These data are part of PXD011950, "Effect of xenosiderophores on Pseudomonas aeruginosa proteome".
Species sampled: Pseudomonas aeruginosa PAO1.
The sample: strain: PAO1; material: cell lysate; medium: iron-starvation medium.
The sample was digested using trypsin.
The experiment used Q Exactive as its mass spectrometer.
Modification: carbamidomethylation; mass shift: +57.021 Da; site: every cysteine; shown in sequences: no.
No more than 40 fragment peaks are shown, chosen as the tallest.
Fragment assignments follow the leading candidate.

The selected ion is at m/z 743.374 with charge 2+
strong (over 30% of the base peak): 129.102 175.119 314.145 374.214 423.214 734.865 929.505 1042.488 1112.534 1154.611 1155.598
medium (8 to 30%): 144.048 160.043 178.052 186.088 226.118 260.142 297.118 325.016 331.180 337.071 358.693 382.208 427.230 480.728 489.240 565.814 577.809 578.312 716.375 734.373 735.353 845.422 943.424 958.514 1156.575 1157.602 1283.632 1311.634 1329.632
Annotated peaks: 175.119 y(1), 186.088 b(2), 297.118 b(3)-NH3, 314.145 b(3), 358.693 y(6)^2+, 374.214 y(3), 423.214 y(7)^2+, 427.230 b(4), 480.728 y(8)^2+, 489.240 y(4), 716.375 y(6), 734.373 precursor-H2O^2+, 734.865 precursor-NH3^2+, 845.422 y(7), 943.424 y(8)-NH3, 1042.488 y(9)-NH3, 1112.534 b(10), 1283.632 y(11)-NH3, 1311.634 b(12)
Best match: ANQIVDEARDQAR
Est. probability: 0.99
Close rivals: none found
Modifications: none
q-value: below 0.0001
Species: Pseudomonas aeruginosa
Order not fixed by the main ion series: A1-N2, A8-R9, Q11-A12